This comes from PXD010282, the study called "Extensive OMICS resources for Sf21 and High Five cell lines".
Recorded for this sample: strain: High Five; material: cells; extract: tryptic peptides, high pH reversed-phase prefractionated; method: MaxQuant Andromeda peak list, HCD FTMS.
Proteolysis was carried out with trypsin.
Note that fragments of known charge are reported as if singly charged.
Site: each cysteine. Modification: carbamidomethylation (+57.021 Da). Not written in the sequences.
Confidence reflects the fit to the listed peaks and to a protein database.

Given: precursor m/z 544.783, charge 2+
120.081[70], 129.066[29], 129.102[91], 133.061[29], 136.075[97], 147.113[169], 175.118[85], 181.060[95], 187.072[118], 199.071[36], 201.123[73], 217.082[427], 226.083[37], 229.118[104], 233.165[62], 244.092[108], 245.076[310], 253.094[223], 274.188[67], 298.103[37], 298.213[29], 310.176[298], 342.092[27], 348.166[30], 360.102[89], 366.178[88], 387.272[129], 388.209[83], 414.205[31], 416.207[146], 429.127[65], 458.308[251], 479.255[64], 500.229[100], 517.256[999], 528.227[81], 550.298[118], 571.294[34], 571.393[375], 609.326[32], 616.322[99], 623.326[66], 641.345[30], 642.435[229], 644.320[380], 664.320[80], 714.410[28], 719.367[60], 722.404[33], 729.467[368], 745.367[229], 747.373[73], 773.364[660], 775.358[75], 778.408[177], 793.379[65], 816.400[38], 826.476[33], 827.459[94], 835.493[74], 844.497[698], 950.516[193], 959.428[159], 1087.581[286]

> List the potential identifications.
DEDSALALVR
Match probability: 0.99

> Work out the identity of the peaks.
175.118 = y1 | 217.082 = a2 | 245.076 = b2 | 274.188 = y2 | 298.213 = internal-LAL | 342.092 = b3-H2O | 360.102 = b3 | 387.272 = y3 | 429.127 = b4-H2O | 458.308 = y4 | 571.393 = y5 | 642.435 = y6 | 729.467 = y7 | 826.476 = y8-H2O | 827.459 = y8-NH3 | 844.497 = y8

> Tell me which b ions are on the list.
b2 and b3.

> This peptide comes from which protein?
Spectrin beta chain, non-erythrocytic 1 (LOC118278469, A0A9R0E5Y1, Spodoptera frugiperda), residues 3146 to 3155; it is shared, with other genes numbering 2.